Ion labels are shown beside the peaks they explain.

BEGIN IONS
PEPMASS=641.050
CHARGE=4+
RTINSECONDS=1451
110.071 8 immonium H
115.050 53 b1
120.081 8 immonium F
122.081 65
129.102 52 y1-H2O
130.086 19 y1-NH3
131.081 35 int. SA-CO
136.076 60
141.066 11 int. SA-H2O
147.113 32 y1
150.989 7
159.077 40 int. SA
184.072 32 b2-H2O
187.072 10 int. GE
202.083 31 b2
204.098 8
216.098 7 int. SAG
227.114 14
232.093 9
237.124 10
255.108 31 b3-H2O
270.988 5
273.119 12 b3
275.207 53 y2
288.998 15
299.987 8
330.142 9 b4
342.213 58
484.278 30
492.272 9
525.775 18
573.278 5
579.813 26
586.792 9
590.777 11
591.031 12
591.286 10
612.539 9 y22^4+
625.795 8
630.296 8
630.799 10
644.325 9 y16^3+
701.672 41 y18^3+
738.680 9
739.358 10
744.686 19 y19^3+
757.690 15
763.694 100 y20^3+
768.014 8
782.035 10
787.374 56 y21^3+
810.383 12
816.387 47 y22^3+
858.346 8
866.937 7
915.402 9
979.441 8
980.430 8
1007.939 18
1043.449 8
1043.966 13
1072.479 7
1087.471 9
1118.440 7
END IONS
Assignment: (carb)-ASAGEGDQAHREQGKEQAMFDKK
How sure: 0.90
Formula: C104H165N35O39S; Bonds covered: 8 of 22; Taxon: Homo sapiens; Precursor neutral mass: 2560.171 Da

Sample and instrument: The specimen is from Homo sapiens. Sample details: run type: fraction series; material: ureter tissue; clinical group: healthy; extract: whole tissue protein extract, OFFGel isoelectric focusing prefractionation, tryptic digest; method: Q Exactive, 120 min reversed-phase gradient, DDA; fraction: OFFGel fraction 3. The peptides come from proteins digested with trypsin. Spectra were acquired by HCD fragmentation.